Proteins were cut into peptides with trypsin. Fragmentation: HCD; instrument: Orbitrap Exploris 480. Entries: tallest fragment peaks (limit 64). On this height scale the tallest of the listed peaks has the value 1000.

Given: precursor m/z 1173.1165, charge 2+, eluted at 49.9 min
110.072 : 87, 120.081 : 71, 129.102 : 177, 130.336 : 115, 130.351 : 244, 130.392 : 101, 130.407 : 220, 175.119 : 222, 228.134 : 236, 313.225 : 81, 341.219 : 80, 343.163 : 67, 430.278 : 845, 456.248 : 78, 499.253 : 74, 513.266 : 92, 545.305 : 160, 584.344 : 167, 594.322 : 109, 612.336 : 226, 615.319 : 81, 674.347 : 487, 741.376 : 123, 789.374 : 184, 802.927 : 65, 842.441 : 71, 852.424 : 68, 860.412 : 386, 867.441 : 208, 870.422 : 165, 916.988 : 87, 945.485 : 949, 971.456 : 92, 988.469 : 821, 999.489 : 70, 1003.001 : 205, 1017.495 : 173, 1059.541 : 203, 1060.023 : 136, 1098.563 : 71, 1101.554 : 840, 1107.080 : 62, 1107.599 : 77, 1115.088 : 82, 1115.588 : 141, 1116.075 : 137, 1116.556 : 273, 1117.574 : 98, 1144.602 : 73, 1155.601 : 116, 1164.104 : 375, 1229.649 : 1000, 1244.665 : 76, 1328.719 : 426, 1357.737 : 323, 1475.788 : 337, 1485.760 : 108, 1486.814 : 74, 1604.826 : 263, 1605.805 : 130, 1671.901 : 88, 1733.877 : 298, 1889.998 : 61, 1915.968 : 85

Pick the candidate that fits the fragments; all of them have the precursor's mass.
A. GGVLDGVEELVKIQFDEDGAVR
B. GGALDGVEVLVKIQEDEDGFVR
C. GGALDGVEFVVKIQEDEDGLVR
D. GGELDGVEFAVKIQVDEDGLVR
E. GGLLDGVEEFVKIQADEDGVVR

Best fit: E

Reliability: fairly high, 90%
Peak labels:
175.119: y1 +R
430.278: y4 +GVV
545.305: y5 +D
674.347: y6 +E
789.374: y7 +D
860.412: y8 +A
988.469: y9 +Q
1101.554: y10 +I
1229.649: y11 +K
1328.719: y12 +V
1475.788: y13 +F
1604.826: y14 +E
802.927: y14(2+)
1733.877: y15 +E
867.441: y15(2+)
945.485: y17(2+) +GV
1003.001: y18(2+) +D
1059.541: y19(2+) +L
1116.075: y20(2+) +L
1144.602: y21(2+) +G
228.134: b3 +GGL
341.219: b4 +L
456.248: b5 +D
513.266: b6 +G
612.336: b7 +V
741.376: b8 +E
870.422: b9 +E
1017.495: b10 +F
1116.556: b11 +V
1244.665: b12 +K
1357.737: b13 +I
1107.080: y20-18(2+)
594.322: b7-18
999.489: b10-18
313.225: a4
584.344: a7
1164.104: p-18(2+)
120.081: F immonium